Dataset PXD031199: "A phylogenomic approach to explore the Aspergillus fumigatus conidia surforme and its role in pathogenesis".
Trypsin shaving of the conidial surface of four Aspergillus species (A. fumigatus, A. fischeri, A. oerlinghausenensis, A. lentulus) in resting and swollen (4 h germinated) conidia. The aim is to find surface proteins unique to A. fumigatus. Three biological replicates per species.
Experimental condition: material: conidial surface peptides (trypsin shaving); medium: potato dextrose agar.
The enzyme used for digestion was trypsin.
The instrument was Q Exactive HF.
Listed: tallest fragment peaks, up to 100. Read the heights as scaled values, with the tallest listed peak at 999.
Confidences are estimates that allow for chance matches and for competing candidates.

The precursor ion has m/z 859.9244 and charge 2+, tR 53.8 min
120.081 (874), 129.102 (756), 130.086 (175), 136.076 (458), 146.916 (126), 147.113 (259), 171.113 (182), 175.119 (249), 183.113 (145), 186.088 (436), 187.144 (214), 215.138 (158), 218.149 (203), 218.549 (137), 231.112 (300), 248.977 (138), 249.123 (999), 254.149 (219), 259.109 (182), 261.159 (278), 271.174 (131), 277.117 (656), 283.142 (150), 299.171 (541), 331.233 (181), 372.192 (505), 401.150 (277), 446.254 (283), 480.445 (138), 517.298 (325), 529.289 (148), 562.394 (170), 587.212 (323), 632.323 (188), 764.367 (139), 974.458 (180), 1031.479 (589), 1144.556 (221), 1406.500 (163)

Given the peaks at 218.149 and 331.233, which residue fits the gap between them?
The gap amounts to 113.084; the matching residue is leucine or isoleucine (L/I) at residue mass 113.084.

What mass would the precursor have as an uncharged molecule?
1717.834 Da. Working: subtract the proton mass 1.00728 from the m/z, then multiply by 2.

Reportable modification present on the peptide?
No modifications to list.

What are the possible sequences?
  EFLGQIGGPGMDADIAK (confident)

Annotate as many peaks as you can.
147.113 [y1], 218.149 [y2], 331.233 [y3], 517.298 [y5], 632.323 [y6], 974.458 [y10], 1031.479 [y11], 1144.556 [y12], 277.117 [b2], 129.102 [y1-H2O], 130.086 [y1-NH3], 259.109 [b2-H2O], 372.192 [b3-H2O], 249.123 [a2], 171.113 [LG internal], 186.088 [GQ internal], 261.159 [FL internal], 299.171 [LGQ internal], 401.150 [PGMD internal], 587.212 [PGMDAD internal], 120.081 [imm F]

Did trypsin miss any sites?
None present.

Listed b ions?
b2.

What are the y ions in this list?
y1, y2, y3, y5, y6, y10, y11 and y12.

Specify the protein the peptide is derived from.
Dihydrolipoyl dehydrogenase (Aud_000332, A0A8E0QJH0, Aspergillus udagawae), residues 249 to 265 (shared; other genes: 3).